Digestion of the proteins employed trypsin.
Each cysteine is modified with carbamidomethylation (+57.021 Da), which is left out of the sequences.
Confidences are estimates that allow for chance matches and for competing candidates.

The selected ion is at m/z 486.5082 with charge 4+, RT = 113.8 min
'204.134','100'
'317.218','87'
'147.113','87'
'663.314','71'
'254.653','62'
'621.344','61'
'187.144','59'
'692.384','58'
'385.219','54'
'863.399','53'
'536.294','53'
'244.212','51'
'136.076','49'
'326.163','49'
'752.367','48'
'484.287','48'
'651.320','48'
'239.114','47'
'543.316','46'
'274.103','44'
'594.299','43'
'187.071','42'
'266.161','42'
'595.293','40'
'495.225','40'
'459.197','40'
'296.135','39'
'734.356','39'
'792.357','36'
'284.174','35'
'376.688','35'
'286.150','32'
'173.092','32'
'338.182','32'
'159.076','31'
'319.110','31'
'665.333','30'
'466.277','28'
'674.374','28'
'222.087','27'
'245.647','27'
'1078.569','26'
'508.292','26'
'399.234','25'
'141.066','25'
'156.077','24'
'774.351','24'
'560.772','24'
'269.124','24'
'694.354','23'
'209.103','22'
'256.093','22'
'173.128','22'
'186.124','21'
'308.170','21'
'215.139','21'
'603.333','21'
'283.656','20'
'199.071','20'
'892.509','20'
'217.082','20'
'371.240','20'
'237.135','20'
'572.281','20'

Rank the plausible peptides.
ERLHDTIGESLAHVTHK - 0.99

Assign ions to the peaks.
  147.113 y1+
  621.344 y5+
  692.384 y6+
  385.219 y3+
  536.294 b4+
  326.163 b5++
  752.367 b6+
  484.287 y4+
  651.320 b5+
  274.103 internal GES
  266.161 y2-H2O+
  734.356 b6-H2O+
  284.174 y2+
  376.688 b6++
  286.150 b2+
  338.182 y6-NH3++
  466.277 y4-H2O+
  674.374 y6-H2O+
  1078.569 y10+
  399.234 b3+
  560.772 b10-H2O++
  269.124 b2-NH3+
  256.093 internal GES-H2O
  308.170 internal AHV
  603.333 y5-H2O+
  371.240 a3+

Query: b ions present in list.
b2, b3, b4, b5 and b6.

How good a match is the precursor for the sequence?
The calculated m/z comes out at 486.5078, for an error of +0.8 ppm.

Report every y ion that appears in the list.
y1, y2, y3, y4, y5, y6 and y10.